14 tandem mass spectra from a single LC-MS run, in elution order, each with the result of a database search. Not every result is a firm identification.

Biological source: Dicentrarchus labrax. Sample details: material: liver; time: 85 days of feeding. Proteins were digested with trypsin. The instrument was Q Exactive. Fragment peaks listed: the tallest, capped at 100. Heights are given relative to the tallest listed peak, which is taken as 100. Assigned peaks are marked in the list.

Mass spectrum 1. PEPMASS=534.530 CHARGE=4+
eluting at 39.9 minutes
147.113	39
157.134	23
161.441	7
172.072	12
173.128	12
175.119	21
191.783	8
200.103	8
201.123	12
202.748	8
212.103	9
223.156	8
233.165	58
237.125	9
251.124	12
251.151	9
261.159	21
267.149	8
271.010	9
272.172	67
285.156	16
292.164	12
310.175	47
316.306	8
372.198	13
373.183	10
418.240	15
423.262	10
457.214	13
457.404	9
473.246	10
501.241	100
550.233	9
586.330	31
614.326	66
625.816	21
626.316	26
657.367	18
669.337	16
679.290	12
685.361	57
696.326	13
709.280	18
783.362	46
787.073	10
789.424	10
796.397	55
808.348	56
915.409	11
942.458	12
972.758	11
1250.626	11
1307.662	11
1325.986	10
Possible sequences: unassigned

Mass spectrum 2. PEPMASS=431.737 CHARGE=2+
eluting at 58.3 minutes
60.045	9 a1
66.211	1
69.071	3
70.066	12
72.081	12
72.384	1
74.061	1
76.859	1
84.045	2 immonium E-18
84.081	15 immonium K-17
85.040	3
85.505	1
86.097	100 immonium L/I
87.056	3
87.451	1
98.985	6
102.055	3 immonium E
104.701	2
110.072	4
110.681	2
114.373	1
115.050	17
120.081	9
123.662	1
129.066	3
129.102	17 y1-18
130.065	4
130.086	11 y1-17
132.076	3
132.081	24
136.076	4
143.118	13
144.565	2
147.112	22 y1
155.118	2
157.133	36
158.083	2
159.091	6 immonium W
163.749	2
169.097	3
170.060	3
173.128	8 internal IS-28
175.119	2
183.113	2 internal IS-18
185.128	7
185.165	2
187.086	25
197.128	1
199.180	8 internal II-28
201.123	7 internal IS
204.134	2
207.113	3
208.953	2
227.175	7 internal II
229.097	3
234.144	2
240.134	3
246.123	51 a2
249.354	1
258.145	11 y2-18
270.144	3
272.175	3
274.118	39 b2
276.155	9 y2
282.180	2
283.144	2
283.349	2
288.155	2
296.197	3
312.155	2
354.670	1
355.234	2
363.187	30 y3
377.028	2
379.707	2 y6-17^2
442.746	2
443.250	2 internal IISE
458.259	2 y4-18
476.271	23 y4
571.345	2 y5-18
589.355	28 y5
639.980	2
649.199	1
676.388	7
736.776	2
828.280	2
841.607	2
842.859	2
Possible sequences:
1. SWIISEK, probability 80%

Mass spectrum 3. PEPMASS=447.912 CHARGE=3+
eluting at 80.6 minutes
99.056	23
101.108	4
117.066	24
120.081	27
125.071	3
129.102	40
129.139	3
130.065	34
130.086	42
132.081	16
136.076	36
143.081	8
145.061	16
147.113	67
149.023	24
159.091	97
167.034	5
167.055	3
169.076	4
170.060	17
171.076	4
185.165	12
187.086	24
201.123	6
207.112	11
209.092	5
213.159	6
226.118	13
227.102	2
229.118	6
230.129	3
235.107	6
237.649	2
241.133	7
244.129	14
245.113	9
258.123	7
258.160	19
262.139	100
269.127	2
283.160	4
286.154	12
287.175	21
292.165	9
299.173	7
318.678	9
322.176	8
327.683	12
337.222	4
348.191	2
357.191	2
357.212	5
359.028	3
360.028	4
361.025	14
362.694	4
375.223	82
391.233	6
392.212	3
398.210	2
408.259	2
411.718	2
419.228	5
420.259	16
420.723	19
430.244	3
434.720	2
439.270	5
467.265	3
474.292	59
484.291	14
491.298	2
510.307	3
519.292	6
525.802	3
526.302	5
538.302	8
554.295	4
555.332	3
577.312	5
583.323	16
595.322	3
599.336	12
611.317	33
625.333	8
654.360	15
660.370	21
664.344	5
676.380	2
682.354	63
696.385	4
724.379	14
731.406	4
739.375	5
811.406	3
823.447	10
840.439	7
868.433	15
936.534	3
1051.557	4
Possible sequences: unknown

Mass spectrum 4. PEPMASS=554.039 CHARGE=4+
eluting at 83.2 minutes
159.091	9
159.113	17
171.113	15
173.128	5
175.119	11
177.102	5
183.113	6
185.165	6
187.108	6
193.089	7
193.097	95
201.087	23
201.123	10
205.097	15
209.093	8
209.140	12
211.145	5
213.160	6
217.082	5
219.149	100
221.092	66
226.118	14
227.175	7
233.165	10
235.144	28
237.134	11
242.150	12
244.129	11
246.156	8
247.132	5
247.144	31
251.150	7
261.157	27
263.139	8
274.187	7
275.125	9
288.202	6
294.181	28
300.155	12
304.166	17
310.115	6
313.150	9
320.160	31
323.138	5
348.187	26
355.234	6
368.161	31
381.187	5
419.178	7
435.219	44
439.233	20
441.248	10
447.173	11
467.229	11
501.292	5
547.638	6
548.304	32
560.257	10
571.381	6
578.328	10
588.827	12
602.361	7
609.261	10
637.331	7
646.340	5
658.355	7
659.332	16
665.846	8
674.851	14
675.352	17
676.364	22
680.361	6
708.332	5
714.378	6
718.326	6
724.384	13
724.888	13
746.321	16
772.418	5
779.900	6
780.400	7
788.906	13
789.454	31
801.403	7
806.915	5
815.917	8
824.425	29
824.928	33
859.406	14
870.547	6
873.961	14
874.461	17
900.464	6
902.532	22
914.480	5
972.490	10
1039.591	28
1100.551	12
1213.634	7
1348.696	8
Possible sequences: none found

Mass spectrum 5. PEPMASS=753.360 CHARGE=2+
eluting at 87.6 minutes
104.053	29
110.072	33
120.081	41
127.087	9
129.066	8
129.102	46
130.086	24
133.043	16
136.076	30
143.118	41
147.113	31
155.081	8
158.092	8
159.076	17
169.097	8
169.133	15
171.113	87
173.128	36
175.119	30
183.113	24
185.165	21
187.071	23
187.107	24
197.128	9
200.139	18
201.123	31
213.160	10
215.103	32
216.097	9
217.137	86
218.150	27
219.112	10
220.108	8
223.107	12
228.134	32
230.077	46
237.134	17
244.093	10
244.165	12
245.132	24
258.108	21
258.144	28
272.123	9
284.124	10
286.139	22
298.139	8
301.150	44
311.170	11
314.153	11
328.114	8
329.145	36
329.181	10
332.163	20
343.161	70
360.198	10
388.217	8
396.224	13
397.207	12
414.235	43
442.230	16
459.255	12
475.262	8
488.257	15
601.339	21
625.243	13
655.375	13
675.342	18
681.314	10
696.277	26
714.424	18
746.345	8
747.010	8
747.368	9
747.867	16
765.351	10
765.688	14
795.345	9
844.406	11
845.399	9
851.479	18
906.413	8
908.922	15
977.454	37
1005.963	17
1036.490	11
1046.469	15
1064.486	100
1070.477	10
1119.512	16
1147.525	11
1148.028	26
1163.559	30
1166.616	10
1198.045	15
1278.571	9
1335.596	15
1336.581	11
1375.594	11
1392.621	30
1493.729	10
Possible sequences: no confident match

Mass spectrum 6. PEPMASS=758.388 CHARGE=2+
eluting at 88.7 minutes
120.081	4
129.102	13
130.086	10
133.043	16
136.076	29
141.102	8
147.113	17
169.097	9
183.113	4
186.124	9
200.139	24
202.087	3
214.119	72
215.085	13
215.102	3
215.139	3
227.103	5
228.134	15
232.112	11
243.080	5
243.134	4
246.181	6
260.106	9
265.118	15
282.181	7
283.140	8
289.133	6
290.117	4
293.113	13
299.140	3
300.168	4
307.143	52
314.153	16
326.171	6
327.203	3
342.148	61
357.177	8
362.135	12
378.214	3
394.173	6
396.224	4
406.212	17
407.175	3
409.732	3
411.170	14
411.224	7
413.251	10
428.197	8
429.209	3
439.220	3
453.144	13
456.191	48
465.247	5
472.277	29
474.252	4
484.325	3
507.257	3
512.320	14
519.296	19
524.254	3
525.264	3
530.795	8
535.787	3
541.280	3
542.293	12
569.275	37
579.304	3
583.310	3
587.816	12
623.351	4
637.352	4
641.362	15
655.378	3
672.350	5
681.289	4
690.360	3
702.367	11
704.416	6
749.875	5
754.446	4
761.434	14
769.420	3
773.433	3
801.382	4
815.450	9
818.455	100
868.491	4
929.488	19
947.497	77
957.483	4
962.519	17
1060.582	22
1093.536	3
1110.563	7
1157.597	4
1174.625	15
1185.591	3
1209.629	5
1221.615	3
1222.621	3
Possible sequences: none found

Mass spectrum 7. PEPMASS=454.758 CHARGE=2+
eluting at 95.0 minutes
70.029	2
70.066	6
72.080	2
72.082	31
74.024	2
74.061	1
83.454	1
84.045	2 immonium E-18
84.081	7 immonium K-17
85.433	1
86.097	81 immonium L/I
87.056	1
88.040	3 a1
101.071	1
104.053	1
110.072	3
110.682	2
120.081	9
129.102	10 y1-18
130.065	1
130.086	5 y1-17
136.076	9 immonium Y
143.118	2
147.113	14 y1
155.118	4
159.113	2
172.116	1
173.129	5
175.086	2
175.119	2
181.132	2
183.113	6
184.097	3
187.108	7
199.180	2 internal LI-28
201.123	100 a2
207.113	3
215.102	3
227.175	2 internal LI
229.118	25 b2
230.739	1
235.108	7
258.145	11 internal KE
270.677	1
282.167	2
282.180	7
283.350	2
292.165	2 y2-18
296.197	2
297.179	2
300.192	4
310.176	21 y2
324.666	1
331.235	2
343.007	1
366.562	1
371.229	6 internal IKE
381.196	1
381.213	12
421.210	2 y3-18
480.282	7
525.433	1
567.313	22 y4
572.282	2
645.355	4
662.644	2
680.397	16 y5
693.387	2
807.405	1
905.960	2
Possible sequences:
1. DLIKEYK, probability 30%

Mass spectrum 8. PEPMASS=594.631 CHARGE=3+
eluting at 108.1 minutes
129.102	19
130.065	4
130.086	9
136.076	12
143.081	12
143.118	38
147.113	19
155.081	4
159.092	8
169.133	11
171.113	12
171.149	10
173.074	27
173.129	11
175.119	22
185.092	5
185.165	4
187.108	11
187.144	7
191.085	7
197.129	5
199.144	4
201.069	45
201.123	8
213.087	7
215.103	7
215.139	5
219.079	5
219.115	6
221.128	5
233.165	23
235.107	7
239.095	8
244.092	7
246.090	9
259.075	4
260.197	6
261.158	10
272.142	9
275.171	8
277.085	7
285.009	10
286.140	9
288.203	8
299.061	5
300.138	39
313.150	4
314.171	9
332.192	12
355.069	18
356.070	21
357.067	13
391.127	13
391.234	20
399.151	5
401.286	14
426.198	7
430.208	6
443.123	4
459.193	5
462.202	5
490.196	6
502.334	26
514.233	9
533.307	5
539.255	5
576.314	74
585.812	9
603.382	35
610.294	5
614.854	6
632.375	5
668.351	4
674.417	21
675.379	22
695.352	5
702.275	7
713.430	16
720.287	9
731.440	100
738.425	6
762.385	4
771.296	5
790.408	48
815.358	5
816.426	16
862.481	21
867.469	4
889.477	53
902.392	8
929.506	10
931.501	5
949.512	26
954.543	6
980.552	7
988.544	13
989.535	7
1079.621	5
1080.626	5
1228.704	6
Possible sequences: unknown

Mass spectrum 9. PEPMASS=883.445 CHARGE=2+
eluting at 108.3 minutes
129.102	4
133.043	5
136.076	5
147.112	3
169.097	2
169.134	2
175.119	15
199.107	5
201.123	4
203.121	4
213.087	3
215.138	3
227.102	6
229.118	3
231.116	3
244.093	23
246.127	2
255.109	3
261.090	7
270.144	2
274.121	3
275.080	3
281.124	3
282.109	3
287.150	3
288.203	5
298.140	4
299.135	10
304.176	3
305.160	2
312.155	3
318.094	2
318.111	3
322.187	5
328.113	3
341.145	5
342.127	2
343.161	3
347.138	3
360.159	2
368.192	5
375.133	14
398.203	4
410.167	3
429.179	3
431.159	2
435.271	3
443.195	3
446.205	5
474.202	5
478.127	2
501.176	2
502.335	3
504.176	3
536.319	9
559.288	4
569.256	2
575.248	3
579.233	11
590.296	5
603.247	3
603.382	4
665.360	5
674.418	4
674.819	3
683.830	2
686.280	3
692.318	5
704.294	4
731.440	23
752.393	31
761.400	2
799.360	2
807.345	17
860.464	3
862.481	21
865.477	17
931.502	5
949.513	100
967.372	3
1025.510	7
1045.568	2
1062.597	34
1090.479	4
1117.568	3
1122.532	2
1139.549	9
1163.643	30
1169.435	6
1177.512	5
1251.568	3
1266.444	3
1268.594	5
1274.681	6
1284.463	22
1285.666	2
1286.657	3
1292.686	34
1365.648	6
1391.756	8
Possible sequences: no reliable match

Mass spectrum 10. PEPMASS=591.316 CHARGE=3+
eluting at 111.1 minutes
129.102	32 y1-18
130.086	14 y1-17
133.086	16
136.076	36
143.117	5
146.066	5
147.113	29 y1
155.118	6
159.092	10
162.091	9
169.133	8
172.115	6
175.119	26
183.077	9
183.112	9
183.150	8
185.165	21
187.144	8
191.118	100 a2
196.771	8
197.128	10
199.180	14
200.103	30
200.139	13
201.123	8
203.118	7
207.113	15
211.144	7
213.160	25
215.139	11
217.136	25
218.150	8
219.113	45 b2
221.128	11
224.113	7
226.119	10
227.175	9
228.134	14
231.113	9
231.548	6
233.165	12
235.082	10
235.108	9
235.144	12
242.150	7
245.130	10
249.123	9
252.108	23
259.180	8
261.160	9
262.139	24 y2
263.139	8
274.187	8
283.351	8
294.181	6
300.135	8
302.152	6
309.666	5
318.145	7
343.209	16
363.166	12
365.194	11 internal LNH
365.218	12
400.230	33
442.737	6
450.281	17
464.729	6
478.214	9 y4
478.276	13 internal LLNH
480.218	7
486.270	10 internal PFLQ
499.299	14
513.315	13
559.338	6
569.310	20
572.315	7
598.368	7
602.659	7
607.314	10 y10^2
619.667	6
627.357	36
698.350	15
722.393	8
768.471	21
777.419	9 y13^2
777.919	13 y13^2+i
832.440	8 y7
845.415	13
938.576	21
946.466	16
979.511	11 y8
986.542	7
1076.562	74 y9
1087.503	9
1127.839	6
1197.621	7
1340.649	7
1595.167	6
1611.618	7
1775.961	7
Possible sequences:
1. AFLLNHPFLQLTDDK, probability 95%
Mods: none
From protein: Surfeit 2 (surf2, A0A8C4DL77)
Order taken from the database: A1-F2, L3-N5, L9-L11, T12-D13
Probably mixed in: AQYVLPDGSTLNIGPAR/3 at m/z 591.32, with y1 175.119, b2 200.103, y3 343.209, b3 363.166, y4 400.230, y5 513.315, y6 627.357, y12 1197.621

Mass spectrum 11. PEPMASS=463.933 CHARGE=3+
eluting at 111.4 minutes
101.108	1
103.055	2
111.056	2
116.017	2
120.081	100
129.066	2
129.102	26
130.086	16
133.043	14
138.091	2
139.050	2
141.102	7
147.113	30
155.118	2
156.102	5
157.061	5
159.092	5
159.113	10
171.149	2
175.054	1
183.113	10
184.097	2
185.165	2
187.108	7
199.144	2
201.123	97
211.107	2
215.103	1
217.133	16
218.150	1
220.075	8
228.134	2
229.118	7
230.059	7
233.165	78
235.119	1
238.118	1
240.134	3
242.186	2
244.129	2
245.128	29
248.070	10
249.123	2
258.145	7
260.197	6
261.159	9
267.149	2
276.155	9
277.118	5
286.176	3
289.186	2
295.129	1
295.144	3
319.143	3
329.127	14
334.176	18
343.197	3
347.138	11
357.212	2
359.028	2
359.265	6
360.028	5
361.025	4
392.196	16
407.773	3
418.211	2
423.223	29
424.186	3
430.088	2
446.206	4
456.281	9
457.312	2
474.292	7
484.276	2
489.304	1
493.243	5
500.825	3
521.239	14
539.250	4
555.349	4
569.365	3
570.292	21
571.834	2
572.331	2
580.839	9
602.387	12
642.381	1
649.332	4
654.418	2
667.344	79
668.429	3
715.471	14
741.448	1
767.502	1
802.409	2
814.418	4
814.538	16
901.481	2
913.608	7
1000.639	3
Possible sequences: no reliable match

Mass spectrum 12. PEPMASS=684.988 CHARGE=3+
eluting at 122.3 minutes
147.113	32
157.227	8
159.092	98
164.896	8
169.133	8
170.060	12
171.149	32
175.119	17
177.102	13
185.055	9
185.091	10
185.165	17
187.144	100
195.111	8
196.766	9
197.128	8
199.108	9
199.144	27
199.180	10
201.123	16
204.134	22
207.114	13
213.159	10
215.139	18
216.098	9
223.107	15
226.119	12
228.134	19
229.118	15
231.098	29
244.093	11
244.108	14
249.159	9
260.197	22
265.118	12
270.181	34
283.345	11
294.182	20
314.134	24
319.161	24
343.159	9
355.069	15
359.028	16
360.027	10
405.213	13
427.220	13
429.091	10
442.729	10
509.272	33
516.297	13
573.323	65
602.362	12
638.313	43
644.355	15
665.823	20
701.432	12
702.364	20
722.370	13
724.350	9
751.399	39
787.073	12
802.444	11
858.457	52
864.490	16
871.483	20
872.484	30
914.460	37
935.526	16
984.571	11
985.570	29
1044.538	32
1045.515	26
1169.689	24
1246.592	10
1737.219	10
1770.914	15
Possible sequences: unknown

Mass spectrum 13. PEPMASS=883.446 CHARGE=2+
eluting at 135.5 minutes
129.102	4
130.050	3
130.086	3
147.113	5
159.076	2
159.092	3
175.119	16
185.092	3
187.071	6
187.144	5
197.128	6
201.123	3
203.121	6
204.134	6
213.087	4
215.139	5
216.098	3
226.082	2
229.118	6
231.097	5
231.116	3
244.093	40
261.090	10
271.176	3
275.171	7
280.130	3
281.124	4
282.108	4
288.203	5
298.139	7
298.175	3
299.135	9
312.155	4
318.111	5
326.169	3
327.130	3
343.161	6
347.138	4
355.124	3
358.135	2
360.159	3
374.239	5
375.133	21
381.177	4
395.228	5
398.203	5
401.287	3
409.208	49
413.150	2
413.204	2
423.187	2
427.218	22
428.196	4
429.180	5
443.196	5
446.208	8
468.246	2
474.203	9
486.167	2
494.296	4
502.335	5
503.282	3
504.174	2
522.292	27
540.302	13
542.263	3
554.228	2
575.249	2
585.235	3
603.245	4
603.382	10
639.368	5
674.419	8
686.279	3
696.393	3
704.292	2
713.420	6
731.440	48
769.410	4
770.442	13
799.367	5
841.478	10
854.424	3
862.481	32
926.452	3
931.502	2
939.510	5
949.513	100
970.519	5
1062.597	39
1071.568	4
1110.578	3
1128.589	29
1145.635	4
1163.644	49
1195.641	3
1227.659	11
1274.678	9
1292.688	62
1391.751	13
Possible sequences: no reliable match

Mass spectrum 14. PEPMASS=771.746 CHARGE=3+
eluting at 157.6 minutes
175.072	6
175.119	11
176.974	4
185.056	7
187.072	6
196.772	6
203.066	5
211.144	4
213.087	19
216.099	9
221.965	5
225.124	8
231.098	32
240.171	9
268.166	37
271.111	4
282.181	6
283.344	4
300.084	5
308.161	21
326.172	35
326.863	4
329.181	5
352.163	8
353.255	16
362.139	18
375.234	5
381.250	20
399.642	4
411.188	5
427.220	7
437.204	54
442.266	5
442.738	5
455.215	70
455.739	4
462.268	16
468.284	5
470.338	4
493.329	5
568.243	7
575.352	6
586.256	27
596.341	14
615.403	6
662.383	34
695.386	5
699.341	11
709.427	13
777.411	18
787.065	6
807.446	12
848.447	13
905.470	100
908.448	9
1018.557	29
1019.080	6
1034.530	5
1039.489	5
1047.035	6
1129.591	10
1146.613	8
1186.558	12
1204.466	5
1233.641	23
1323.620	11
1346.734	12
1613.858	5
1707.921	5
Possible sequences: no confident match